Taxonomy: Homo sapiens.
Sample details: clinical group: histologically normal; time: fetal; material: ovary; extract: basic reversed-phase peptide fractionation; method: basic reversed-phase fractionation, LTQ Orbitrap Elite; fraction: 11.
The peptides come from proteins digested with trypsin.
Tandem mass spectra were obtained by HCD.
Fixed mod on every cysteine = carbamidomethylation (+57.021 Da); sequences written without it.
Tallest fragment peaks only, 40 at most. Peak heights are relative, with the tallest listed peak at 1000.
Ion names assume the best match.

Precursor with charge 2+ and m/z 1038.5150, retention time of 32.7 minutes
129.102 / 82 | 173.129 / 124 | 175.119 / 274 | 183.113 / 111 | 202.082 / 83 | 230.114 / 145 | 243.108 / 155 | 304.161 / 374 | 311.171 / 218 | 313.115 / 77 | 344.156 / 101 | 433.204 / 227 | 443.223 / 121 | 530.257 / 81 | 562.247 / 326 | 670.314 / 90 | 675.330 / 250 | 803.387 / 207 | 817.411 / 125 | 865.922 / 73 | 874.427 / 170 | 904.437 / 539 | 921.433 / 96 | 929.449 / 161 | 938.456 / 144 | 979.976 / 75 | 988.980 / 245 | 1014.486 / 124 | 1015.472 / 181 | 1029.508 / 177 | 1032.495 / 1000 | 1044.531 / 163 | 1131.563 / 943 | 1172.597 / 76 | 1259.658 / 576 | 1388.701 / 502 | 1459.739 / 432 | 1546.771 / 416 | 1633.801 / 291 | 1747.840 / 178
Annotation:
- y1, 175.119
- y2, 304.161
- y3, 433.204
- y4, 562.247
- y5, 675.330
- y6, 803.387
- y7, 904.437
- y8, 1032.495
- y9, 1131.563
- y10, 1259.658
- y11, 1388.701
- y12, 1459.739
- y13, 1546.771
- y14, 1633.801
- y14++, 817.411
- y15, 1747.840
- y15++, 874.427
- y16++, 938.456
- y17++, 988.980
- b4, 443.223
- b5, 530.257
- b10, 1044.531
- b11, 1172.597
- y8-H2O, 1014.486
- y8-NH3, 1015.472
- y16-H2O++, 929.449
- y17-H2O++, 979.976
- b2-H2O, 183.113
- b3-H2O, 311.171
- b7-H2O, 670.314
- a2, 173.129
- p-H2O++, 1029.508
- int NS, 202.082
- int TQ, 230.114
- int QN, 243.108
- int TQN, 344.156
Call: VTQNSSAEKVQTQIEEER
Certainty: very strong, 99%
Alternatives: none in contention
PTMs: none
Monoisotopic mass: 2075.0131 Da
Precursor error: +1.1 ppm
Bond coverage: 17 of 17
Source protein: Structural maintenance of chromosomes protein 1B (SMC1B, Q8NDV3)
Stretches of unproven order: none